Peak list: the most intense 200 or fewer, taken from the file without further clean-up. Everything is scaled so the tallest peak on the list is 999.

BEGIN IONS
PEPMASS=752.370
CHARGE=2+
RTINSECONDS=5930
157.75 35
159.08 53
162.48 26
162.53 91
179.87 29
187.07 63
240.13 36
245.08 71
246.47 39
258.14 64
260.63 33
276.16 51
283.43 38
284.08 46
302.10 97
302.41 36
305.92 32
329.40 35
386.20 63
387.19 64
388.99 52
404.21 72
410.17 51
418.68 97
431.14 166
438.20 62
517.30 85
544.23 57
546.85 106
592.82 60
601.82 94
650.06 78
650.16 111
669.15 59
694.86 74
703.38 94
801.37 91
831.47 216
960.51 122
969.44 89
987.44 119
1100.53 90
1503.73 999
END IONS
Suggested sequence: DADELEKWIQEK - confident, 99%
Modified residues: none
Molecular formula: C66H102N16O24
Share of listed intensity explained: 74%
Backbone bonds with an ion: 10 of 11
Annotation: 276.16 y2+; 404.21 y3+; 517.30 y4+; 703.38 y5+; 831.47 y6+; 960.51 y7+; 601.82 y9++; 694.86 y11++; 187.07 b2+; 302.10 b3+; 431.14 b4+; 544.23 b5+; 801.37 b7+; 987.44 b8+; 1100.53 b9+; 258.14 y2-H2O+; 386.20 y3-H2O+; 387.19 y3-NH3+; 592.82 y9-H2O++; 284.08 b3-H2O+; 969.44 b8-H2O+; 159.08 a2+; 1503.73 prec+; 245.08 int. DE

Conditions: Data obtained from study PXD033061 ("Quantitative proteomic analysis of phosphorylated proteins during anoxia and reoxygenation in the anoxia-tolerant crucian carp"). The biological source of the sample is Carassius carassius. Experimental condition: material: brain; extract: phosphopeptides (TiO2 enrichment). Enzymatic digestion was performed using trypsin. MS used: Q Exactive.